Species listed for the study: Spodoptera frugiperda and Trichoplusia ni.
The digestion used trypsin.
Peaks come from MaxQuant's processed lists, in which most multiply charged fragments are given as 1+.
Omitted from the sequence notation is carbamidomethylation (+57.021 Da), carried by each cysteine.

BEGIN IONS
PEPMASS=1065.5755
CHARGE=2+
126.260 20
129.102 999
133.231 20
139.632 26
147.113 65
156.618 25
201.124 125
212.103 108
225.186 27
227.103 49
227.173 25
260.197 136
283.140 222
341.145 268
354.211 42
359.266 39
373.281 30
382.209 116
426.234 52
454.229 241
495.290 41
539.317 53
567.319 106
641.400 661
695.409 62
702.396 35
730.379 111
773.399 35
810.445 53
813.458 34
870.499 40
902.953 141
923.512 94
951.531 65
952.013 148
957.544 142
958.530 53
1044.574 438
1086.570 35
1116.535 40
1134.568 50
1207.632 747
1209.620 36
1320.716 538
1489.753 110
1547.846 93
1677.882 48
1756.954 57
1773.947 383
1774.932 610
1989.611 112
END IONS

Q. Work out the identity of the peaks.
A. 147.113 -> y1, 260.197 -> y2, 359.266 -> y3, 641.400 -> y6, 870.499 -> y8, 957.544 -> y9, 1044.574 -> y10, 1207.632 -> y11, 1320.716 -> y12, 1547.846 -> y14, 1773.947 -> y16, 951.531 -> y17++, 810.445 -> b7, 923.512 -> b8, 1086.570 -> b9, 1489.753 -> b13, 129.102 -> y1-H2O, 201.124 -> a2, 212.103 -> PN internal, 227.103 -> PE internal, 283.140 -> PNA internal, 341.145 -> PEN internal, 382.209 -> PNAV internal, 454.229 -> PENL internal, 495.290 -> PNAVL internal, 730.379 -> PENLLY internal

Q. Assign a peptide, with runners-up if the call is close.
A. {"DIKPENLLYSSTQPNAVLK": 0.99}

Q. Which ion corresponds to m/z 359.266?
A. m/z 359.266 is assigned as y3, that is, the last 3 residues (VLK), charge 1+.

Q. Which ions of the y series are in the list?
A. y1, y2, y3, y6, y8, y9, y10, y11, y12, y14, y16 and y17.

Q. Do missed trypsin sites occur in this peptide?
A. No.

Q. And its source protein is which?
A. non-specific serine/threonine protein kinase (LOC118280217, A0A9R0E3C7, Spodoptera frugiperda), residues 140 to 158 (not unique: other genes encoding it, 2).